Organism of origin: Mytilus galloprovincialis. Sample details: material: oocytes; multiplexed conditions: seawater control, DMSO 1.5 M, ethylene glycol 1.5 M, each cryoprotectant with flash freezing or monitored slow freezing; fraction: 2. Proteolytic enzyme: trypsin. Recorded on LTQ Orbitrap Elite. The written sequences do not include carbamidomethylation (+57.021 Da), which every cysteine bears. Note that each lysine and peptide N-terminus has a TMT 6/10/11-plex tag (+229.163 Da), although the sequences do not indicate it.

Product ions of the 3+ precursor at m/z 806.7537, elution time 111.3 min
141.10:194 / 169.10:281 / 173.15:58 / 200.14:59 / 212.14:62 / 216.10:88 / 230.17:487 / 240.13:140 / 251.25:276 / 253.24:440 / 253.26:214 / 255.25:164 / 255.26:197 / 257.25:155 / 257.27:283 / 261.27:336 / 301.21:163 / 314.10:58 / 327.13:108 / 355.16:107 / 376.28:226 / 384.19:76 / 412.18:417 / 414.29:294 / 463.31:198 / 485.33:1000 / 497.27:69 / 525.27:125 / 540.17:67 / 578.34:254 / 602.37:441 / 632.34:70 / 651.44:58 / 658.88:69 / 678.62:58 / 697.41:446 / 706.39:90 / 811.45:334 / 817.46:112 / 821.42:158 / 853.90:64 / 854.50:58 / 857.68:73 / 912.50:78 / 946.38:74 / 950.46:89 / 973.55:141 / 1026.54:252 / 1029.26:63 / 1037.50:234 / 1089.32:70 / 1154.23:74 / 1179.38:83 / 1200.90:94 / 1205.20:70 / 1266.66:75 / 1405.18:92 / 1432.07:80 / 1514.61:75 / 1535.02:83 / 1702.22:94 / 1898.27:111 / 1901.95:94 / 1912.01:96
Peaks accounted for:
- y1 +K, 376.28
- y2 +S, 463.31
- y3 +D, 578.34
- y4 +Q, 706.39
- y5 +D, 821.42
- y6 +E, 950.46
- y7 +S, 1037.50
- b1 +A, 301.21
- b2 +I, 414.29
- b3 +A, 485.33
- b5 +PD, 697.41
- b6 +N, 811.45
- b7 +T, 912.50
- b8 +N, 1026.54
- internal-PDN, 327.13
- whole tag, 230.17
Shortlist:
#1 AIAPDNTNIEISEDQDSK | 99%
Calculated mass: 2417.2328 Da | Precursor error: +2.7 ppm | Intensity explained: 41% | Bonds covered: 14 of 17 | From protein: Limbic system-associated membrane protein (MGAL_10B066282, A0A8B6F200) | Position in protein: 67-84 | Neutral mass: 2417.239 Da | Residues the ladder does not order: P4-D5, I9-I11